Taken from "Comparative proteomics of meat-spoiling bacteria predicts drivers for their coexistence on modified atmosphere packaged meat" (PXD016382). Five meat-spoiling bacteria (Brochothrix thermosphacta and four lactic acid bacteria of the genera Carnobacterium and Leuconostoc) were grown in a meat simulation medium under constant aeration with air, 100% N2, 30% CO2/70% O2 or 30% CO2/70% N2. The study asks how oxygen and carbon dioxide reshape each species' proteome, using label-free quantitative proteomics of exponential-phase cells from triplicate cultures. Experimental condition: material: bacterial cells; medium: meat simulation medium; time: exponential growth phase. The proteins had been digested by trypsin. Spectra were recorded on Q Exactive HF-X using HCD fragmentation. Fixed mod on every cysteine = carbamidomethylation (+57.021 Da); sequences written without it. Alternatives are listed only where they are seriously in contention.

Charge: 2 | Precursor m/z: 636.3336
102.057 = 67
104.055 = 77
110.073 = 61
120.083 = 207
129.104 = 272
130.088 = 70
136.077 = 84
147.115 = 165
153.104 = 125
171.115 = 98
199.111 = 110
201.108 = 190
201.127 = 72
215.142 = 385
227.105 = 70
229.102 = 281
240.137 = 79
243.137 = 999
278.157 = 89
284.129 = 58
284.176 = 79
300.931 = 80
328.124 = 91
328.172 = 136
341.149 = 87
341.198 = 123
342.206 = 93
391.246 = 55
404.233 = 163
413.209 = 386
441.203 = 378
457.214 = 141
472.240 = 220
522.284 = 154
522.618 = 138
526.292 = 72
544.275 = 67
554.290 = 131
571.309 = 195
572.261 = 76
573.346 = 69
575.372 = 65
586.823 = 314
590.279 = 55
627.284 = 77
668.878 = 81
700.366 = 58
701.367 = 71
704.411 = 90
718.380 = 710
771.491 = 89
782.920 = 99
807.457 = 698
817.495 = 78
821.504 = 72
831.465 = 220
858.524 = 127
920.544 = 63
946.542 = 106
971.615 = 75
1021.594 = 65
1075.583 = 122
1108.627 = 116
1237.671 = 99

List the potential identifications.
  [-17.0265]-QTDLIFVMGHK (0.99)

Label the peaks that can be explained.
104.055  imm(M)
110.073  imm(H)
120.083  imm(F)
129.104  y1-H2O
130.088  y1-NH3
147.115  y1
284.176  y2
341.198  y3
342.206  internal-DLI
413.209  a4
441.203  b4
472.240  y4
526.292  a5
554.290  b5
571.309  y5
718.380  y6
831.465  y7

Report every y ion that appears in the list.
y1, y2, y3, y4, y5, y6 and y7.

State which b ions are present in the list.
b4 and b5.